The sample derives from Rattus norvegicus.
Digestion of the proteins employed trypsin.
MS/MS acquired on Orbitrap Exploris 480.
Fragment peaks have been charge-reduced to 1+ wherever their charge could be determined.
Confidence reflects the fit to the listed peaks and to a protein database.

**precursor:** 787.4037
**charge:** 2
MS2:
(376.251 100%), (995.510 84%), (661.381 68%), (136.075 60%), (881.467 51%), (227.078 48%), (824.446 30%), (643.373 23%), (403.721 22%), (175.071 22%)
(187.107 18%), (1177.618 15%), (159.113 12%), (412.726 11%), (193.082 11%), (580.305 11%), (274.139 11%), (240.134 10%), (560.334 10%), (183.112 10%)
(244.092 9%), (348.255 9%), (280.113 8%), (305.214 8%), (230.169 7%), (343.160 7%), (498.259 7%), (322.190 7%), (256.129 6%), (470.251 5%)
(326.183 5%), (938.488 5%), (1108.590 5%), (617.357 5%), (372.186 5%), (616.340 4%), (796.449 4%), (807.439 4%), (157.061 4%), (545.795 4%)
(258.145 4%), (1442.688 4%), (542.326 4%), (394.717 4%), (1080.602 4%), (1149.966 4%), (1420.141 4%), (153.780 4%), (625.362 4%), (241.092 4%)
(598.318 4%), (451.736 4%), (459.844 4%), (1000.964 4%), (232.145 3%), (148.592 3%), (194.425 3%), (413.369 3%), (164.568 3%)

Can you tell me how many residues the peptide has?
The peptide is 14 residues long.

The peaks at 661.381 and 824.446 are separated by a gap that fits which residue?
Subtraction gives 163.065, which matches the residue mass of tyrosine (Y) (163.063).

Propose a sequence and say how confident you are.
(tmtpro)-APSTYGGGLSVSSS
Reliability: 0.99

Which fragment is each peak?
193.082: y2 +SS
280.113: y3 +S
376.251: b1 +(tmtpro)-A
560.334: b3 +PS
661.381: b4 +T
824.446: b5 +Y
881.467: b6 +G
938.488: b7 +G
995.510: b8 +G
1108.590: b9 +L
175.071: y2-H2O
542.326: b3-H2O
643.373: b4-H2O
1177.618: b10-H2O
348.255: a1
796.449: a5
1080.602: a9
159.113: int. SV-CO
187.107: int. SV
240.134: int. GLS-H2O
256.129: int. SVS-H2O
258.145: int. GLS
274.139: int. SVS
136.075: imm(Y)
305.214: cleaved tag